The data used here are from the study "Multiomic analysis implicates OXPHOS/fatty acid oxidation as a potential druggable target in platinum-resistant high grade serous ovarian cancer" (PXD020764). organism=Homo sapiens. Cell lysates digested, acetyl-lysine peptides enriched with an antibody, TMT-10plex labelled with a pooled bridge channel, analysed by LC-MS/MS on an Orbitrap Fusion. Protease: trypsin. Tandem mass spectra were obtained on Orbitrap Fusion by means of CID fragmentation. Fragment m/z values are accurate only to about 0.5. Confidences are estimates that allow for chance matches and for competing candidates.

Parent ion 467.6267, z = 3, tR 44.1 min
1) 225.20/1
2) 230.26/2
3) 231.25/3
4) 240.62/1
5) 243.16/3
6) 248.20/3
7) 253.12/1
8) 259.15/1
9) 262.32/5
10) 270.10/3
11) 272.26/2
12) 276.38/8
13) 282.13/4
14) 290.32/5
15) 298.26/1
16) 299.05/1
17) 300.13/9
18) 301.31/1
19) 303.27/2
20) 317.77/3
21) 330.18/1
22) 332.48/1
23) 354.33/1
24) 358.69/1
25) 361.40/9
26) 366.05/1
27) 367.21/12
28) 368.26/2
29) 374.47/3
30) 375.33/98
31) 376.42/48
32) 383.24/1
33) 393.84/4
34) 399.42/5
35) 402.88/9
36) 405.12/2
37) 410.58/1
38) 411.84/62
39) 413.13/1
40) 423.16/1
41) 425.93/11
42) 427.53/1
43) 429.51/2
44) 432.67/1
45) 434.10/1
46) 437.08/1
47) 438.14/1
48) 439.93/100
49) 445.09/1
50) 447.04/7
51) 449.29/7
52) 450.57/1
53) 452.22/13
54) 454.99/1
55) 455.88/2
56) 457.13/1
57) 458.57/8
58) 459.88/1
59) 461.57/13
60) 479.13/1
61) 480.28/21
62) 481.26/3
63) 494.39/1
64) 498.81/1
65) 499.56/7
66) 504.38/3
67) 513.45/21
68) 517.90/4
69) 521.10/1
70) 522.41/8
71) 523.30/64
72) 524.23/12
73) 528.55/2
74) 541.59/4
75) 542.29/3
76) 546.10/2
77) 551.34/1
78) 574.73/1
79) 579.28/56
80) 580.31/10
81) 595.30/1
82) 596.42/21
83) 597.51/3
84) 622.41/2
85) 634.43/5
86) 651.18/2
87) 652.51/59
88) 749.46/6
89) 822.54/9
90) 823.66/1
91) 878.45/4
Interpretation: [TMT6plex]-HIVK[Acetyl]EFK[TMT6plex]
Match confidence: 0.99
Alternatives: none in contention
Elemental formula: C61[13C]8H111N13[15N]2O15; Error: -0.7 ppm; Bonds covered: 6 of 6; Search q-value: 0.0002; Source protein: Stress-70 protein, mitochondrial (HSPA9, P38646); Location: 285-291
Fragment annotation: 523.30: y2, 652.51: y3, 822.54: y4, 411.84: y4 2+, 517.90: y6 2+, 367.21: b1, 480.28: b2, 579.28: b3, 749.46: b4, 375.33: b4 2+, 878.45: b5, 439.93: b5 2+, 513.45: b6 2+, 634.43: y3-H2O, 402.88: y4-H2O 2+, 452.22: a2 or y5-H2O 2+, 368.26: b1 M+1, 481.26: b2 M+1, 524.23: y2 M+1, 580.31: b3 M+1, 823.66: y4 M+1